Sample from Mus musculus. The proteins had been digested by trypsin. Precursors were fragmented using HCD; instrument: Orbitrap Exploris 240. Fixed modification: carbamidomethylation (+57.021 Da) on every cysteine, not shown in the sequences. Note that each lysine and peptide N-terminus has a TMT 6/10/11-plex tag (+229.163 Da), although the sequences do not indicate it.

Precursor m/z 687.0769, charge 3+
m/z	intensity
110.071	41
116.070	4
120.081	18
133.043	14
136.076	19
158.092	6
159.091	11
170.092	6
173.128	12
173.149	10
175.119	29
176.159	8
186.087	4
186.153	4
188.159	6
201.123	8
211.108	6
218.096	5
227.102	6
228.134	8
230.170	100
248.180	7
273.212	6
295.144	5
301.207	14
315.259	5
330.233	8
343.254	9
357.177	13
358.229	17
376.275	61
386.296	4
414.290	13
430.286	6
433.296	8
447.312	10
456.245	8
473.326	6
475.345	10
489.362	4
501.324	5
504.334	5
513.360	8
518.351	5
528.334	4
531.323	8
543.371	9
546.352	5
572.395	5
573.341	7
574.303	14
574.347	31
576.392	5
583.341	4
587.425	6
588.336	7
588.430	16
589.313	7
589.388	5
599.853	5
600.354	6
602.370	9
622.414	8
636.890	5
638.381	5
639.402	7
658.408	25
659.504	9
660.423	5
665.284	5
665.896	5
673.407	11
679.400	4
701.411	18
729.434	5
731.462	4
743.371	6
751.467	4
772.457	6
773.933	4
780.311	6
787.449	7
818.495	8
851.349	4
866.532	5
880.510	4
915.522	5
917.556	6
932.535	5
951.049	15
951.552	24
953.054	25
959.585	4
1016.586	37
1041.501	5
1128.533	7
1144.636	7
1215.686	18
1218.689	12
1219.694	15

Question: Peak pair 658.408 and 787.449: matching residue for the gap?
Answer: Observed 129.041, residue mass 129.043, matched to glutamate (E).

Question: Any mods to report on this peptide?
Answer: No modification to report.

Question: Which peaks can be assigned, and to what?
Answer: 376.28 [y1 +K], 433.30 [y2 +G], 658.41 [y4 +PQ], 787.45 [y5 +E], 665.90 [y7^2 +WK], 773.93 [y9^2 +SE], 301.21 [b1 +A], 414.29 [b2 +L], 513.36 [b3 +V], 729.43 [b5 +SE], 636.89 [b7^2 +WK], 701.41 [b8^2 +E], 273.21 [a1], 386.30 [a2], 159.09 [immonium W], 230.17 [intact tag]

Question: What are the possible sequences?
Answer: ALVSEWKEPQGK
Confidence: 99%

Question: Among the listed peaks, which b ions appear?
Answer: b1, b2, b3, b5, b7 and b8.

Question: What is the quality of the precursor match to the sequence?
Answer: Compared with the calculated m/z (687.0767), the error amounts to +0.3 ppm.